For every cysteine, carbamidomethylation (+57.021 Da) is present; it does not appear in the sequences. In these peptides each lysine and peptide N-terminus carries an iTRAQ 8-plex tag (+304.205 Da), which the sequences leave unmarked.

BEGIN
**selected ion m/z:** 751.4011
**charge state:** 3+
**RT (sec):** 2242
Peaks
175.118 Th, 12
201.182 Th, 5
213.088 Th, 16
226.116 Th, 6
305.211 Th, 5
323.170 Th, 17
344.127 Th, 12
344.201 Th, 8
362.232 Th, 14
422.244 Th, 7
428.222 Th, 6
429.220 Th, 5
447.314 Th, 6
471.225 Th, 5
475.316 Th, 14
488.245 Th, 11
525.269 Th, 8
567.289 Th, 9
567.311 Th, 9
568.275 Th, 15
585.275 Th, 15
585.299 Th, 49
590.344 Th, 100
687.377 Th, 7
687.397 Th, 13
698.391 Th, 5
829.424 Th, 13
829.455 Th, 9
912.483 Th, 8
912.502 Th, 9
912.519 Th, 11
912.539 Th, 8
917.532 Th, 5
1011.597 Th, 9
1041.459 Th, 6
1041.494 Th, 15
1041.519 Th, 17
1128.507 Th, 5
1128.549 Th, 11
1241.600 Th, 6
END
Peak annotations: 175.118 [y1 +R], 488.245 [y4 +PSE], 585.299 [y5 +P], 698.391 [y6 +I], 829.424 [y7 +M], 1041.494 [y9 +PD], 1128.549 [y10 +S], 1241.600 [y11 +L], 362.232 [b1 +G], 475.316 [b2 +I], 590.344 [b3 +D], 687.397 [b4 +P], 912.502 [b6 +PQ], 1011.597 [b7 +V], 471.225 [y4-NH3], 567.289 [y5-H2O], 568.275 [y5-NH3], 213.088 [int DP], 226.116 [int PQ], 323.170 [int PPQ], 344.127 [int PDM], 305.211 [intact tag]
First choice: GIDPPQVLSPDMIPPSER 0.99
Modifications: only the fixed ones; Elemental formula: C92[13C]7H162N25[15N]O31S; Mass error: -0.5 ppm; Bonds covered: 13 of 17; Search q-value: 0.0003; Protein: Epidermal growth factor receptor pathway substrate 15 like 1 (EPS15L1, A0ABI8AP85); Taxon: Felis catus; Neutral mass: 2251.181 Da; Order not shown by the fragments: P5-Q6, P10-D11, P15-E17

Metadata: The biological source of the sample is Felis catus. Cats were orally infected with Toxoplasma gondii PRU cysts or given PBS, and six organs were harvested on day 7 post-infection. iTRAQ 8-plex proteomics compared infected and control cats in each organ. Recorded for this sample: time: 7 days post-infection. Proteins were cut into peptides with trypsin. Spectra were acquired on TripleTOF 5600.